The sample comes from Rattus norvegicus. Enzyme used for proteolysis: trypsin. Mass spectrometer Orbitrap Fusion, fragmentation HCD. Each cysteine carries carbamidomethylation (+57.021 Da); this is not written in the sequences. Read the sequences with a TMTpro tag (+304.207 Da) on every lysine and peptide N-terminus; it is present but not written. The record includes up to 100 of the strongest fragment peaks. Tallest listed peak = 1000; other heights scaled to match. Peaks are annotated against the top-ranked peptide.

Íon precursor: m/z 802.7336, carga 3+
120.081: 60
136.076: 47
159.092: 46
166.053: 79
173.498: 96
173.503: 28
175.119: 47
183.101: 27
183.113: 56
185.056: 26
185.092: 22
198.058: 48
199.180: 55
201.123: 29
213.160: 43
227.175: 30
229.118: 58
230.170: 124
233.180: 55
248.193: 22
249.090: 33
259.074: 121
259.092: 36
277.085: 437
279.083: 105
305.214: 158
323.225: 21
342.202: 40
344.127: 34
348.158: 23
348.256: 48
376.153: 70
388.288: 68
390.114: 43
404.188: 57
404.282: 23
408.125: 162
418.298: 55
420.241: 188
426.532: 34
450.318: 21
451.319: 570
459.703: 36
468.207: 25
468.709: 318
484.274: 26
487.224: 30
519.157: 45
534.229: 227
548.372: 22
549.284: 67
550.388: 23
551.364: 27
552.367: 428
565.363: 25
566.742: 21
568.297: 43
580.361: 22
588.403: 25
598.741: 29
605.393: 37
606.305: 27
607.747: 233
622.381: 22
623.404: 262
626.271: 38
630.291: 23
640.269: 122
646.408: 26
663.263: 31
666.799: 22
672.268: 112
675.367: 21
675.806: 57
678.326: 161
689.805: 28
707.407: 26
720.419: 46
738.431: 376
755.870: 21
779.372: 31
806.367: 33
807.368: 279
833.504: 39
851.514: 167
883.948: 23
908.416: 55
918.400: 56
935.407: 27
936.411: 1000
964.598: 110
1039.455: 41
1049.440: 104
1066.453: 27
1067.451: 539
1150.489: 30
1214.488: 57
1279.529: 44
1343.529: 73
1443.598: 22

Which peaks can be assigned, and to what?
int. LL-CO (199.180), int. EV-CO (201.123), int. VL (213.160), int. LL (227.175), int. EV (229.118), int. M(ox)E-CO (249.090), int. M(ox)E-H2O (259.074), int. EE (259.092), int. M(ox)E (277.085), int. MM(ox) (279.083), whole tag (305.214), int. EVL (342.202), int. M(ox)EV (376.153), int. EMM(ox)-H2O (390.114), int. EMM(ox) (408.125), b1 (420.241), y1 (451.319), b2 (549.284), y2 (552.367), y3-H2O (605.393), y3 (623.404), b3 (678.326), y4-H2O (720.419), y4 (738.431), a4 (779.372), b4 (807.368), y5-H2O (833.504), y5 (851.514), a5 (908.416), b5-H2O (918.400), b5 (936.411), y6 (964.598), a6 (1039.455), b6-H2O (1049.440), b6 (1067.451), b7-CH4SO (1150.489), b7 (1214.488), b8-CH4SO (1279.529), b8 (1343.529)

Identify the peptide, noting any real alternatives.
DEEEEMM(ox)EVLLDATK (confidence 99%)

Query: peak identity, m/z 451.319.
mz=451.319; ion=y1; description=the last residue (K), charge 1+

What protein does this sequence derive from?
Tenascin-R (Tnr, Q05546), residues 811 to 825.